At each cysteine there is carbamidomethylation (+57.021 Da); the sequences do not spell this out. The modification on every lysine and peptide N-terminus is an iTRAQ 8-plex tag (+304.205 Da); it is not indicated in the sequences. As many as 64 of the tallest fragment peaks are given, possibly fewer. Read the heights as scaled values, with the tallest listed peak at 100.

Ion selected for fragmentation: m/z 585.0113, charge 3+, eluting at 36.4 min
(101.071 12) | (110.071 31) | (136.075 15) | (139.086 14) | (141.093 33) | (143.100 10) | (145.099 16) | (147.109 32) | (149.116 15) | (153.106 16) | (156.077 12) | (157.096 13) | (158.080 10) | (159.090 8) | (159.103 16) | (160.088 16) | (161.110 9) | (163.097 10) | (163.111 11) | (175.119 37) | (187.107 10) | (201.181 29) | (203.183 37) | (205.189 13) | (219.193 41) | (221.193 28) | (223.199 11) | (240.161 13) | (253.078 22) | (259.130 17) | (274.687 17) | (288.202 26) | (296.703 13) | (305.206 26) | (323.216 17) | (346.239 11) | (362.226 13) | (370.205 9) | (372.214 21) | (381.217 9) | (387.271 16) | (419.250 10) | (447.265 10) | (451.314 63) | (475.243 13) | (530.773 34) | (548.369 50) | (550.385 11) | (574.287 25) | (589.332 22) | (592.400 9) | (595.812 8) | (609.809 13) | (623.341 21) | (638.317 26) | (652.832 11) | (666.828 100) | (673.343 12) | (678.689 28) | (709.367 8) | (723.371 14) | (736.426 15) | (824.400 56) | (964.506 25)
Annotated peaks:
- y1 +K, 451.31
- y2 +P, 548.37
- y2++, 274.69
- b1 +N, 419.25
- b3 +FG, 623.34
- b4 +I, 736.43
- b7 +GGN, 964.51
- imm. Q, 101.07
Top candidate: NFGIGGNIQPK - 99%
Modifications: only the fixed ones
Chemical formula: C65[13C]14H129N21[15N]2O21
Calculated monoisotopic mass: 1752.0144 Da
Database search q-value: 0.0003
Observed mass: 1752.012 Da

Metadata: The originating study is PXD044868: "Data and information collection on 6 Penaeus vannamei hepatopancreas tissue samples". Organism: Penaeus vannamei. Hepatopancreas protein extraction, iTRAQ labelling of pooled subgroups (3 per group), LC-MS/MS on a Q Exactive HF. Conditions of this sample: material: hepatopancreas; treatment: white spot syndrome virus infection; time: 12 h post infection. The protease used was trypsin. MS instrument: Q Exactive HF.